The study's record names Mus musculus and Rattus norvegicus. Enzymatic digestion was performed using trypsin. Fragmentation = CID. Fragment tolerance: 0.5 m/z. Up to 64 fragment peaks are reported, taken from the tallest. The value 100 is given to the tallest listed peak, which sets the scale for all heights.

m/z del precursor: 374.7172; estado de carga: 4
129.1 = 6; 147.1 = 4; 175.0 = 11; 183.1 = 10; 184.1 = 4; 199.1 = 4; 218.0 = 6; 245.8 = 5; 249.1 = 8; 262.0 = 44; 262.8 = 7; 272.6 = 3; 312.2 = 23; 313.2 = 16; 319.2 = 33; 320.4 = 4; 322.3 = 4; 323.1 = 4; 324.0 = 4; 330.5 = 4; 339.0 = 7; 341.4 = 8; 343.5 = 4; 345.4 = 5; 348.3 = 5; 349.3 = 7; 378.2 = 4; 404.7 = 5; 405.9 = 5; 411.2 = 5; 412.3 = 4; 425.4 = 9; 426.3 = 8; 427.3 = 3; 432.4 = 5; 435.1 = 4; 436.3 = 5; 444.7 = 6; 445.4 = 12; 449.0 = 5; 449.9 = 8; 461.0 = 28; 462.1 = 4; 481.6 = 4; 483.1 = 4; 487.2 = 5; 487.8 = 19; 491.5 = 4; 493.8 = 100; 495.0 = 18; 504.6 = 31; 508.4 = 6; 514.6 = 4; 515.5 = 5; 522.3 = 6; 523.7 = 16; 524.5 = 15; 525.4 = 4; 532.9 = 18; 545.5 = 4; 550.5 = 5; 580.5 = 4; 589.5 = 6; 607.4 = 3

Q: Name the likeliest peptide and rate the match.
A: QHIEVLKESLTAK
Probability correct: 98%

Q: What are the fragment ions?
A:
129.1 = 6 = unknown; 147.1 = 4 = y1; 175.0 = 11 = unknown; 183.1 = 10 = unknown; 184.1 = 4 = unknown; 199.1 = 4 = unknown; 218.0 = 6 = unknown; 245.8 = 5 = unknown; 249.1 = 8 = unknown; 262.0 = 44 = unknown; 262.8 = 7 = unknown; 272.6 = 3 = unknown; 312.2 = 23 = unknown; 313.2 = 16 = unknown; 319.2 = 33 = y3; 320.4 = 4 = unknown; 322.3 = 4 = unknown; 323.1 = 4 = unknown; 324.0 = 4 = unknown; 330.5 = 4 = unknown; 339.0 = 7 = unknown; 341.4 = 8 = unknown; 343.5 = 4 = unknown; 345.4 = 5 = unknown; 348.3 = 5 = unknown; 349.3 = 7 = unknown; 378.2 = 4 = unknown; 404.7 = 5 = unknown; 405.9 = 5 = unknown; 411.2 = 5 = unknown; 412.3 = 4 = unknown; 425.4 = 9 = unknown; 426.3 = 8 = unknown; 427.3 = 3 = unknown; 432.4 = 5 = y4; 435.1 = 4 = unknown; 436.3 = 5 = unknown; 444.7 = 6 = unknown; 445.4 = 12 = y8++; 449.0 = 5 = unknown; 449.9 = 8 = unknown; 461.0 = 28 = unknown; 462.1 = 4 = unknown; 481.6 = 4 = unknown; 483.1 = 4 = unknown; 487.2 = 5 = unknown; 487.8 = 19 = unknown; 491.5 = 4 = unknown; 493.8 = 100 = unknown; 495.0 = 18 = unknown; 504.6 = 31 = unknown; 508.4 = 6 = b4; 514.6 = 4 = unknown; 515.5 = 5 = unknown; 522.3 = 6 = unknown; 523.7 = 16 = unknown; 524.5 = 15 = unknown; 525.4 = 4 = unknown; 532.9 = 18 = b9++; 545.5 = 4 = unknown; 550.5 = 5 = unknown; 580.5 = 4 = unknown; 589.5 = 6 = unknown; 607.4 = 3 = unknown

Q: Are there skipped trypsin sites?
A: 1: after K7.

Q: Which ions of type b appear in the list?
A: b4 and b9.

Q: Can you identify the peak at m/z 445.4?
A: The peak at m/z 445.4 is the ion y8++, which here means the last 8 residues (LKESLTAK), charge 2+.